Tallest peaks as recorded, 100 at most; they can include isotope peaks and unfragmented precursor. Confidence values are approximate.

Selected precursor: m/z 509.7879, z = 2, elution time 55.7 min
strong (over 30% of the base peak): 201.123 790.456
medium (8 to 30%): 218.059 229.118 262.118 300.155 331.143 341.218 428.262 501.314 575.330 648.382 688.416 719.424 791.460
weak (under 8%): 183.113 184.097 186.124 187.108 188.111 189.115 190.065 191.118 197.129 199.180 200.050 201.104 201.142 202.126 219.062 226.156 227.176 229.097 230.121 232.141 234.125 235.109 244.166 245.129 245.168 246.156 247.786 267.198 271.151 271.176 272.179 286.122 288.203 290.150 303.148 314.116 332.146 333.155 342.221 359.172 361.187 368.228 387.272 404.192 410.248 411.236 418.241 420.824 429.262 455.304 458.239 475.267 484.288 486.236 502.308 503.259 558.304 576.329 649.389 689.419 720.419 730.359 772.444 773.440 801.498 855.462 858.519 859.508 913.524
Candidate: DIAAFNVIR
Estimated confidence: very high, 99%
Also possible: n/a
PTMs: none
Formula: C46H75N13O13
Theoretical neutral mass: 1017.5607 Da
Intensity explained: 58%
Bond coverage: 6 of 8
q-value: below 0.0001
Protein: Putative 60S ribosomal protein L23a (LMXM_06_0570, E9AKT6)
Position in protein: 59-67
Taxon: Leishmania mexicana
Measured neutral mass: 1017.561 Da
Order taken from the database: D1-I2, I8-R9
Assigned peaks:
m/z 201.123: a2
m/z 202.126: a2 isotope
m/z 229.118: b2
m/z 230.121: b2 isotope
m/z 234.125: internal-FN-28
m/z 262.118: internal-FN
m/z 271.176: y2-17
m/z 272.179: y2-17 isotope
m/z 288.203: y2
m/z 290.150: internal-AAF
m/z 300.155: b3
m/z 333.155: internal-AFN
m/z 361.187: internal-FNV
m/z 387.272: y3
m/z 404.192: internal-AAFN
m/z 484.288: y4-17
m/z 501.314: y4
m/z 648.382: y5
m/z 649.389: y5 isotope
m/z 719.424: y6
m/z 790.456: y7
m/z 791.460: y7 isotope
Probably mixed in: C(+57.02)GLIFPVGR, charge 2, m/z 509.78; its peaks: b2 218.059, y2 232.141, b3 331.143, y4 428.262, y5 575.330, y6 688.416, y7 801.498, y8 858.519

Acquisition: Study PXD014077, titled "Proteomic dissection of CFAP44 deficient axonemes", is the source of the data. Sample organism: Leishmania mexicana MHOM/GT/2001/U1103. Experimental condition: strain: MHOM/GT/2001/U1103 Cas9 T7; material: flagellar skeletons (axonemes) of promastigotes; genotype: parental (Cas9 T7); extract: detergent- and salt-insoluble flagellar skeleton fraction. The peptides result from digestion with trypsin. The mass spectrometer used was Q Exactive, with HCD as the fragmentation method.